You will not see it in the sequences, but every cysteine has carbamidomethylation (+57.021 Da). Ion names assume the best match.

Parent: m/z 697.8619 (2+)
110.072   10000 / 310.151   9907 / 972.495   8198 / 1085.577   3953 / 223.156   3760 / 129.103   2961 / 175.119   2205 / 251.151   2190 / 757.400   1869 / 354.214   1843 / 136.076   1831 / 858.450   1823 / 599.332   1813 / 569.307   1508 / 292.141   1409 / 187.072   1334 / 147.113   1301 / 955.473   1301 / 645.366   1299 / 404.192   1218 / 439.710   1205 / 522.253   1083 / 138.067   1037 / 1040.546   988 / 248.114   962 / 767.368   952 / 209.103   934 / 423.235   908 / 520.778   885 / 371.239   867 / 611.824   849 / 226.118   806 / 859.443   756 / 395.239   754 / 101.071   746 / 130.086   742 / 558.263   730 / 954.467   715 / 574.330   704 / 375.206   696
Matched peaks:
m/z 110.072: imm. H
m/z 175.119: y1
m/z 209.103: internal-AH
m/z 223.156: internal-HI-CO
m/z 251.151: internal-HI
m/z 292.141: b3-H2O
m/z 310.151: b3
m/z 354.214: y3-NH3
m/z 371.239: y3
m/z 395.239: a4
m/z 423.235: b4
m/z 599.332: y5
m/z 611.824: y11++
m/z 757.400: y7
m/z 858.450: y8
m/z 955.473: y9-NH3
m/z 972.495: y9
m/z 1085.577: y10
Best match: TAHINTGTPMPVR
Confidence: high, 99%
Mass error: -3.1 ppm
Explained intensity: 69%
Organism: Neurospora crassa
Residues the ladder does not order: T1-A2, G7-T8, P9-M10, P11-V12

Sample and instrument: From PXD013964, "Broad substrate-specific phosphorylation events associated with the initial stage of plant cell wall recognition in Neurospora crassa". Sample source (organism): Neurospora crassa. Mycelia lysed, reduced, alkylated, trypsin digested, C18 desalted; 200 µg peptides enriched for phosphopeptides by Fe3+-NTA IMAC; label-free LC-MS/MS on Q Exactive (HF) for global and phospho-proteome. The digestion used trypsin.